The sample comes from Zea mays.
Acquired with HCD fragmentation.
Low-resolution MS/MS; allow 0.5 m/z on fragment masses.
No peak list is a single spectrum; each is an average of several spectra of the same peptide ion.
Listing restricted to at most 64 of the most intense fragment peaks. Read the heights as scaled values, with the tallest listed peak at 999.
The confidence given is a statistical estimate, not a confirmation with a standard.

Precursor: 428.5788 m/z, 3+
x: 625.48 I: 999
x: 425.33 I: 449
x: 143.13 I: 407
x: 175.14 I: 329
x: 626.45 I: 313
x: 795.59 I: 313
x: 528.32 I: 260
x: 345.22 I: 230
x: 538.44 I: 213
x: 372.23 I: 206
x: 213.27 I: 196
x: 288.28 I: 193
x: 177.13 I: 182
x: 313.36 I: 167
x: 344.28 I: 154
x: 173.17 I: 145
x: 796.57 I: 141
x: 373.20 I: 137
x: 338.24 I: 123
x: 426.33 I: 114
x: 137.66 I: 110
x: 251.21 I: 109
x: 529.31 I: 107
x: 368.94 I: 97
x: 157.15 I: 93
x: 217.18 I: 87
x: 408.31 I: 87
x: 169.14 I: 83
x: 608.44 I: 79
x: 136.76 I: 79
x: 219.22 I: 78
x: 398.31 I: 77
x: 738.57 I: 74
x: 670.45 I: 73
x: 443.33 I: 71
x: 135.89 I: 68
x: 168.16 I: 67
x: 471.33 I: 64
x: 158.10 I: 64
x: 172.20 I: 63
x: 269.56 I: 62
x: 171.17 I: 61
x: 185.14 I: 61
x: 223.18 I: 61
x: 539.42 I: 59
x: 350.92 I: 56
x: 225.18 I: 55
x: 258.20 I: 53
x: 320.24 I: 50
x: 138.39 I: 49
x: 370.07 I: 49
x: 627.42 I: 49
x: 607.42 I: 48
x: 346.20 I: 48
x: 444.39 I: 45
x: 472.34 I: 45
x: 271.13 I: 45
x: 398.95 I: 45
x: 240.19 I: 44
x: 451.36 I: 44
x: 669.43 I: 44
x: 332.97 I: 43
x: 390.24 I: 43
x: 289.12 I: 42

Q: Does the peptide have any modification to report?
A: No.

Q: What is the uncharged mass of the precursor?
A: (m/z − 1.00728) × 3 = 1282.715 Da.

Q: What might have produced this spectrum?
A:
#1 QGGFVGISLHLR: 0.99

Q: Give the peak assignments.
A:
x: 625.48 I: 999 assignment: y5
x: 425.33 I: 449 assignment: y3
x: 143.13 I: 407 assignment: n/a
x: 175.14 I: 329 assignment: y1
x: 626.45 I: 313 assignment: y5 13C
x: 795.59 I: 313 assignment: y7
x: 528.32 I: 260 assignment: b6-H2O
x: 345.22 I: 230 assignment: n/a
x: 538.44 I: 213 assignment: y4
x: 372.23 I: 206 assignment: b4-H2O
x: 213.27 I: 196 assignment: y3++
x: 288.28 I: 193 assignment: y2
x: 177.13 I: 182 assignment: n/a
x: 313.36 I: 167 assignment: y5++
x: 344.28 I: 154 assignment: n/a
x: 173.17 I: 145 assignment: n/a
x: 796.57 I: 141 assignment: y7 13C
x: 373.20 I: 137 assignment: n/a
x: 338.24 I: 123 assignment: n/a
x: 426.33 I: 114 assignment: y3 13C
x: 137.66 I: 110 assignment: n/a
x: 251.21 I: 109 assignment: n/a
x: 529.31 I: 107 assignment: b6-H2O 13C
x: 368.94 I: 97 assignment: n/a
x: 157.15 I: 93 assignment: y1-H2O
x: 217.18 I: 87 assignment: n/a
x: 408.31 I: 87 assignment: y3-NH3
x: 169.14 I: 83 assignment: b2-NH3
x: 608.44 I: 79 assignment: y5-NH3
x: 136.76 I: 79 assignment: n/a
x: 219.22 I: 78 assignment: n/a
x: 398.31 I: 77 assignment: y7++
x: 738.57 I: 74 assignment: y6
x: 670.45 I: 73 assignment: n/a
x: 443.33 I: 71 assignment: n/a
x: 135.89 I: 68 assignment: n/a
x: 168.16 I: 67 assignment: b2-H2O
x: 471.33 I: 64 assignment: b5-H2O
x: 158.10 I: 64 assignment: n/a
x: 172.20 I: 63 assignment: n/a
x: 269.56 I: 62 assignment: n/a
x: 171.17 I: 61 assignment: n/a
x: 185.14 I: 61 assignment: n/a
x: 223.18 I: 61 assignment: n/a
x: 539.42 I: 59 assignment: y4 13C
x: 350.92 I: 56 assignment: n/a
x: 225.18 I: 55 assignment: b3-H2O
x: 258.20 I: 53 assignment: n/a
x: 320.24 I: 50 assignment: n/a
x: 138.39 I: 49 assignment: n/a
x: 370.07 I: 49 assignment: n/a
x: 627.42 I: 49 assignment: n/a
x: 607.42 I: 48 assignment: y5-H2O
x: 346.20 I: 48 assignment: n/a
x: 444.39 I: 45 assignment: n/a
x: 472.34 I: 45 assignment: n/a
x: 271.13 I: 45 assignment: n/a
x: 398.95 I: 45 assignment: n/a
x: 240.19 I: 44 assignment: n/a
x: 451.36 I: 44 assignment: n/a
x: 669.43 I: 44 assignment: n/a
x: 332.97 I: 43 assignment: n/a
x: 390.24 I: 43 assignment: b4
x: 289.12 I: 42 assignment: n/a

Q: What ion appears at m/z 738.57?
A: The peak at m/z 738.57 comes from y6, that is, the last 6 residues (ISLHLR), charge 1+.